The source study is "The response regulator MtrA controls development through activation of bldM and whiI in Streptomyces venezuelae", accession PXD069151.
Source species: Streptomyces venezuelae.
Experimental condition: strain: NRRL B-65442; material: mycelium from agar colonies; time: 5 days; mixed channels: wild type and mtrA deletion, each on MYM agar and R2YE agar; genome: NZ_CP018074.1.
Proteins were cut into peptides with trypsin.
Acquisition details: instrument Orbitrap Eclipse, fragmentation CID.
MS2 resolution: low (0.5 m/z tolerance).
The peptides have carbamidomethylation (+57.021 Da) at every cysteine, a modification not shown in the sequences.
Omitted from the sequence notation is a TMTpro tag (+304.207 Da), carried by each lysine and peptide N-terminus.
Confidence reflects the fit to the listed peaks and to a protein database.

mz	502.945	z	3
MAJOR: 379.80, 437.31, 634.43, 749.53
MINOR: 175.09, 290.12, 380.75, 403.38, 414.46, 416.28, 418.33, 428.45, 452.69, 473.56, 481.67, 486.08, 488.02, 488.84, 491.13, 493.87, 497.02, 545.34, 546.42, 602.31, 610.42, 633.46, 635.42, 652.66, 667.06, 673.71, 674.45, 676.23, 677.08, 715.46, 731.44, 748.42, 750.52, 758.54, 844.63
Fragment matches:
- y6, 758.54
- y6^2, 379.80
- y7^2 +D, 437.31
- b1 +I, 418.33
- b3 +TD, 634.43
- b4 +D, 749.53
- b8^2, 610.42
- b9^2 +L, 667.06
- b3 M+1, 635.42
- b4 M+1, 750.52
Proposed peptide: ITDDGREQLR
How sure: 0.99
Elemental formula: C56[13C]7H108N18[15N]2O22
Calculated monoisotopic mass: 1505.8123 Da
Matched intensity: 74%
Bonds covered: 5 of 9
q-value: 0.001
Measured neutral mass: 1505.813 Da
Order not fixed by the main ion series: T2-D3, G5-Q8